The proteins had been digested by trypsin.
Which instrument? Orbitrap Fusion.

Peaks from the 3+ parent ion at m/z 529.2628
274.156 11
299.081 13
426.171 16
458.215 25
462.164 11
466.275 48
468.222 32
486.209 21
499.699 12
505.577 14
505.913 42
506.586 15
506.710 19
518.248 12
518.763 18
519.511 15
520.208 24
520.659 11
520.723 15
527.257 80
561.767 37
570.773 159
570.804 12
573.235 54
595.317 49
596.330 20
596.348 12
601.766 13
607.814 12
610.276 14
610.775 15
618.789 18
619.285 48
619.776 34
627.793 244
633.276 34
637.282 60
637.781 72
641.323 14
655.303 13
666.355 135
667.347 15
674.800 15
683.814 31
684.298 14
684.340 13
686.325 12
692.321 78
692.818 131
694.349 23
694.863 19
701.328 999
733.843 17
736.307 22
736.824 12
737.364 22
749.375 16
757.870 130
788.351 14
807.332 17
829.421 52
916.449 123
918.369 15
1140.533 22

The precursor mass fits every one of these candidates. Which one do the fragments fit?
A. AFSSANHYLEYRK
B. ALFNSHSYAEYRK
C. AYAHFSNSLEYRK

B - ALFNSHSYAEYRK.

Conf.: 99%
Matched peaks: {"466.275": "y3", "595.317": "y4", "666.355": "y5", "829.421": "y6", "916.449": "y7", "527.257": "y8^2", "1140.533": "y9", "570.773": "y9^2", "627.793": "y10^2", "701.328": "y11^2", "757.870": "y12^2", "518.248": "y8-H2O^2", "561.767": "y9-H2O^2", "618.789": "y10-H2O^2", "619.285": "y10-NH3^2", "692.321": "y11-H2O^2", "692.818": "y11-NH3^2", "633.276": "b11-H2O^2", "426.171": "int(NSHS)", "486.209": "int(FNSH)"}